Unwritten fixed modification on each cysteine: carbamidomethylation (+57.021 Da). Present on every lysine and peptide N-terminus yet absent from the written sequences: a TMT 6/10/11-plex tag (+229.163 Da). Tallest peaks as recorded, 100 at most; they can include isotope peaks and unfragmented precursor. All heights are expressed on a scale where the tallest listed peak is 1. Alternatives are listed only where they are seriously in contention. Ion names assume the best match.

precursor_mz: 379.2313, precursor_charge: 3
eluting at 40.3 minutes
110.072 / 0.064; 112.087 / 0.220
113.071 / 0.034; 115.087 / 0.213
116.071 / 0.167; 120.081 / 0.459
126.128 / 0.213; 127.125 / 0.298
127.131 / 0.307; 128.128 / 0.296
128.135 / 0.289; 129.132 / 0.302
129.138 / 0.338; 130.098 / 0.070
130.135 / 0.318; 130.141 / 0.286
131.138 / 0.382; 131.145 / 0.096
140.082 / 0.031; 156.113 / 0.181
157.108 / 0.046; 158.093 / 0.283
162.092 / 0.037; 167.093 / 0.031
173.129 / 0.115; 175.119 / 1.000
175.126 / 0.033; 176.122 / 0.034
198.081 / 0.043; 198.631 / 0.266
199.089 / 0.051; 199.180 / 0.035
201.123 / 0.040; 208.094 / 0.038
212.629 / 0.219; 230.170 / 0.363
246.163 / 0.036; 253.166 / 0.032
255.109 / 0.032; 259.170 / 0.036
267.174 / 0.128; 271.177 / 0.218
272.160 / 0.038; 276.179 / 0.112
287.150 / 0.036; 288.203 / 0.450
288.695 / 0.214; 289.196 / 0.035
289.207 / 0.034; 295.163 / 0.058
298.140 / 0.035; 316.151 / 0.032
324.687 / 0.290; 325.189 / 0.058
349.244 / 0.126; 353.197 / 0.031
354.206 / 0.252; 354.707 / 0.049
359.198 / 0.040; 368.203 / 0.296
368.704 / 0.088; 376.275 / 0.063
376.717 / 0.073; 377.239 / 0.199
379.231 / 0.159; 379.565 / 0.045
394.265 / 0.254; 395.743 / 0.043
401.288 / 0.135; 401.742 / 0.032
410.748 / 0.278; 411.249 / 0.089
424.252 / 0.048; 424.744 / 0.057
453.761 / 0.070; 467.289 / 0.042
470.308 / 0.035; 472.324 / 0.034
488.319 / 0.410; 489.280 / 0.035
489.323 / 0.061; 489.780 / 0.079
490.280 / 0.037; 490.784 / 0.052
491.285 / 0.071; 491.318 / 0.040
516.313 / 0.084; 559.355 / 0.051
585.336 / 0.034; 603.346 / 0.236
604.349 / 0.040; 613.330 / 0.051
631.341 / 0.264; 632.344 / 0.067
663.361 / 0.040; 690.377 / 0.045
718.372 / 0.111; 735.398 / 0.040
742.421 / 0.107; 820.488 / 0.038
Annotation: 112.087 immonium R-NH3, 120.081 immonium F, 126.128 reporter ion, 127.125 reporter ion, 127.131 reporter ion, 128.128 reporter ion, 128.135 reporter ion, 129.132 reporter ion, 129.138 reporter ion, 130.135 reporter ion, 130.141 reporter ion, 131.138 reporter ion, 131.145 reporter ion, 157.108 y1-H2O+, 158.093 y1-NH3+, 173.129 internal SI-CO, 175.119 y1+, 176.122 y1+ isotope, 201.123 internal SI, 230.170 cleaved tag, 267.174 b2++, 271.177 y2-NH3+, 288.203 y2+, 289.207 y2+ isotope, 298.140 internal DSI-H2O, 316.151 internal DSI, 324.687 b3++, 325.189 b3++ isotope, 349.244 a1+, 359.198 b4-H2O++, 368.203 b4++, 368.704 b4++ isotope, 377.239 b1+, 379.231 parent+++, 379.565 parent+++ isotope, 401.288 y3+, 424.744 b5++, 470.308 y4-H2O+, 488.319 y4+, 489.323 y4+ isotope, 516.313 b2-NH3+, 585.336 y5-H2O+, 603.346 y5+, 604.349 y5+ isotope, 631.341 b3-NH3+, 632.344 b3-NH3+ isotope, 718.372 b4-NH3+, 735.398 b4+, 742.421 y6-NH3+
Putative IDs:
1) FRDSILR, 0.99
Calculated mass: 1134.6712 Da
Explained intensity: 70%
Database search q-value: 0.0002
Organism: Homo sapiens
Stretches of unproven order: none

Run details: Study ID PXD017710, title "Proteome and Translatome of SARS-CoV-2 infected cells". Biological source: Homo sapiens. Recorded for this sample: run type: fraction series; material: cells; fraction: 6. Proteins were proteolysed with trypsin. Data were collected with HCD fragmentation on Q Exactive HF.